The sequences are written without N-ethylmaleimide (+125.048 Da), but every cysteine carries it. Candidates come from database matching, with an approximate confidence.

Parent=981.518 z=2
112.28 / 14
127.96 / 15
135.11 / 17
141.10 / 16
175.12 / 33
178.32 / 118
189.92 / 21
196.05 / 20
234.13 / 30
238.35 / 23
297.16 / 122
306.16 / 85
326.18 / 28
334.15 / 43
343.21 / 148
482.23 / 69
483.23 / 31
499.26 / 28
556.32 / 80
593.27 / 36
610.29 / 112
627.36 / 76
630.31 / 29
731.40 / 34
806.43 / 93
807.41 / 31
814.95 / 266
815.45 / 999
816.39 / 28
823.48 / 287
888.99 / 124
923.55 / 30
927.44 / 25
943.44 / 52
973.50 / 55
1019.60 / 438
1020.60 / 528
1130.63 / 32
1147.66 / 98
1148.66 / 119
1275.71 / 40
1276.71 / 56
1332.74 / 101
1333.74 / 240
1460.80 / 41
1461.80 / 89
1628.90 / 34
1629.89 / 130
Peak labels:
ion	m/z
y(1) +R	175.12
y(3) +PA	343.21
y(6) +GGV	556.32
y(7) +A	627.36
y(9) +PV	823.48
y(11) +PV	1019.60
y(12) +Q	1147.66
y(13) +Q	1275.71
y(14) +G	1332.74
y(15) +Q	1460.80
y(17) +PA	1628.90
y(17) 2+	814.95
b(2) +WF	334.15
b(5) +PAQ	630.31
b(8) +GQQ	943.44
y(3)-NH3	326.18
y(12)-NH3	1130.63
y(17)-NH3 2+	806.43
a(2)	306.16
int PAQ	297.16
int PAQGQ	482.23
int PAQGQQ	610.29
y(11) M+1	1020.60
y(12) M+1	1148.66
y(13) M+1	1276.71
Sequence: WFPAQGQQPVPVAGGVPAR
Assignment confidence: 99%
Share of listed intensity explained: 58%
Bonds covered: 11 of 18
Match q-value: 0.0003
Protein match: FGENESH: predicted gene_12.182 protein (FGENESH: predicted gene_12.182, A0A0K3CSJ5)
Residues: 344-362
Observed mass: 1961.021 Da
Order not fixed by the main ion series: W1-F2, P3-A4, P9-V10, P11-V12, G14-V16, P17-A18

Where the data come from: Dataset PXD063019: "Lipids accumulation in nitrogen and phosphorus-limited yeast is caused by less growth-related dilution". Species listed for the study: Yarrowia lipolytica and Rhodotorula toruloides. Cleavage enzyme: trypsin. Peptides were fragmented with HCD.